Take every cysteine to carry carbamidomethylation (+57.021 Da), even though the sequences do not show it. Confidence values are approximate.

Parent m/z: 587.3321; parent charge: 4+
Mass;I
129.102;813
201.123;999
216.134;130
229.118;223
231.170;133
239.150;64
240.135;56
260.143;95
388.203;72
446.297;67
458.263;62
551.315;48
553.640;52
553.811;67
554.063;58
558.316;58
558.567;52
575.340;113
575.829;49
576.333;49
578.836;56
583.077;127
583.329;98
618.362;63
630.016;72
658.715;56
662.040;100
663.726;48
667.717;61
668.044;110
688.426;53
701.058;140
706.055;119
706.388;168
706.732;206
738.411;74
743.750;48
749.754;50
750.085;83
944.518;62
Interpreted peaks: y(2) 231.170, y(4) 446.297, y(5) 575.340, y(6) 688.426, y(18)^3 706.732, b(2) 229.118, b(14)^3 553.640, b(18)^3 706.055, b(19)^3 743.750, y(5)-NH3 558.316, a(2) 201.123, precursor-NH3^4 583.077, internal KS 216.134, internal MK 260.143, internal MKQ 388.203, internal KSEL 458.263, precursor-NH3^4 iso1 583.329, b(18)^3 iso1 706.388
Proposed peptides:
1) DIMKQKSELKQSNKLESKLV: highly likely, 90%
Mass error: +0.2 ppm
Protein: Kinesin-like protein KIF20B isoform X1 (LOC113499871, A0A7E5W7P1)
Observed mass: 2345.299 Da
Specificity: one end was not made by the enzyme

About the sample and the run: Material from Trichoplusia ni was analysed. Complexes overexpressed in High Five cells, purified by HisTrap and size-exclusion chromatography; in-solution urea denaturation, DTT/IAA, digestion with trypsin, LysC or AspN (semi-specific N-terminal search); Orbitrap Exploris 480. Recorded for this sample: strain: High Five cells; material: purified recombinant human UBR4/KCMF1/CALM1 complex with copurified insect proteins; extract: HisTrap affinity and size-exclusion purification. Protease for the digest: Asp-N. Spectra were acquired by HCD fragmentation; the instrument was Orbitrap Exploris 480.